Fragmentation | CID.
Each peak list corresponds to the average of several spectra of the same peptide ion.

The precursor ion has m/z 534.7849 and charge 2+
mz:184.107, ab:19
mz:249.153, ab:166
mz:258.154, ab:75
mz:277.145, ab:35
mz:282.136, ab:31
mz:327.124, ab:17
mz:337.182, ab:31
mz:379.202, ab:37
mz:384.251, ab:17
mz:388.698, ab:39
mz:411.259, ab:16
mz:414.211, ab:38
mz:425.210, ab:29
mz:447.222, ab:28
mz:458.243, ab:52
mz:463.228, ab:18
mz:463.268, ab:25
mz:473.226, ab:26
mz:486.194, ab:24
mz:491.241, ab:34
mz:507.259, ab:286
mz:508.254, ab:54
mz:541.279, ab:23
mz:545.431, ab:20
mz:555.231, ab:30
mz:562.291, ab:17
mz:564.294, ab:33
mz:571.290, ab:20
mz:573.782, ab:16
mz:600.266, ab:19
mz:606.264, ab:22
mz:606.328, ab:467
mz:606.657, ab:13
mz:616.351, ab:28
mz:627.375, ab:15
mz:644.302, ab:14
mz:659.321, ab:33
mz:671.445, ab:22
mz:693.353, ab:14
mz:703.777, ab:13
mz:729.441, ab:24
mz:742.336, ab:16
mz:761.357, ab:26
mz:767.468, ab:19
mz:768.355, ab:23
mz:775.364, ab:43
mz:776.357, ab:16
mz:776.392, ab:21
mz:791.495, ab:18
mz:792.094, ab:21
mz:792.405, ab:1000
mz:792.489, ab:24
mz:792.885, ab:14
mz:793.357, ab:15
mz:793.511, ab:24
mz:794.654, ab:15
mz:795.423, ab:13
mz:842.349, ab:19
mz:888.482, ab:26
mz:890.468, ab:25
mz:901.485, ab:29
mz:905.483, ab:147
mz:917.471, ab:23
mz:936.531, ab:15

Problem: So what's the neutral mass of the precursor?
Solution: Taking the proton mass 1.00728 off the m/z and then multiplying by 2 gives 1067.555 Da.

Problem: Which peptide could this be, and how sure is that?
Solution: YLWVQGFR
Reliability: 98%

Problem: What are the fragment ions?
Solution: 379.202 (y3 +GFR) | 507.259 (y4 +Q) | 606.328 (y5 +V) | 792.405 (y6 +W) | 905.483 (y7 +L) | 277.145 (b2 +YL) | 463.228 (b3 +W) | 562.291 (b4 +V) | 775.364 (y6-NH3) | 249.153 (a2) | 414.211 (internal WVQ) | 508.254 (y4 isotope) | 776.357 (y6-NH3 isotope)

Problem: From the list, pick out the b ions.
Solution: b2, b3 and b4.

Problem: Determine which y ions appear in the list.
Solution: y3, y4, y5, y6 and y7.

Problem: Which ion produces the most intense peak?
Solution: m/z 792.405 = y6; the last 6 residues (WVQGFR), charge 1+.

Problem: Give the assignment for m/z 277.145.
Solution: m/z 277.145 corresponds to b2, i.e. the first 2 residues (YL), charge 1+.